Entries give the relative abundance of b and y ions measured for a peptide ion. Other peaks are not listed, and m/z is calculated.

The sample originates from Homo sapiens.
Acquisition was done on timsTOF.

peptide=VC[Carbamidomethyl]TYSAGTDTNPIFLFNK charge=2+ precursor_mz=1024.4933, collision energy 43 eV
261.156 = 58 = y2
361.154 = 92 = b3
408.224 = 51 = y3
521.308 = 50 = y4
668.377 = 36 = y5
739.308 = 54 = b7
878.513 = 42 = y7
955.383 = 49 = b9
992.556 = 47 = y8
1093.604 = 42 = y9
1170.473 = 100 = b11
1208.631 = 76 = y10
1366.700 = 69 = y12

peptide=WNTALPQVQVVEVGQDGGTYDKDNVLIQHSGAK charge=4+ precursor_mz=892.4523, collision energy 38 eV
301.130 = 65 = b2
402.177 = 34 = b3
473.214 = 24 = b4
499.262 = 30 = y5
586.298 = 46 = b5
627.321 = 39 = y6
794.410 = 8 = y14²⁺
811.410 = 15 = b7
853.489 = 29 = y8
910.478 = 11 = b8
1023.498 = 26 = y19²⁺
1038.537 = 16 = b9
1052.009 = 21 = y20²⁺
1101.543 = 40 = y21²⁺
1137.605 = 16 = b10
1166.064 = 49 = y22²⁺
1215.598 = 100 = y23²⁺
1329.162 = 56 = y25²⁺
1378.696 = 30 = y26²⁺

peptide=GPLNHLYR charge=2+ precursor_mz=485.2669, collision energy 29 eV
268.166 = 28 = b3
338.182 = 70 = y2
382.208 = 27 = b4
451.266 = 100 = y3
519.267 = 86 = b5
588.325 = 52 = y4
632.352 = 28 = b6
702.368 = 69 = y5
795.415 = 42 = b7
815.452 = 83 = y6
912.505 = 34 = y7

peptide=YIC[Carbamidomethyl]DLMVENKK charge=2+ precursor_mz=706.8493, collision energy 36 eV
389.251 = 60 = y3
437.185 = 65 = b3
518.293 = 100 = y4
552.212 = 96 = b4
617.362 = 55 = y5
665.296 = 52 = b5
748.402 = 93 = y6
861.486 = 80 = y7
976.513 = 45 = y8
1136.544 = 49 = y9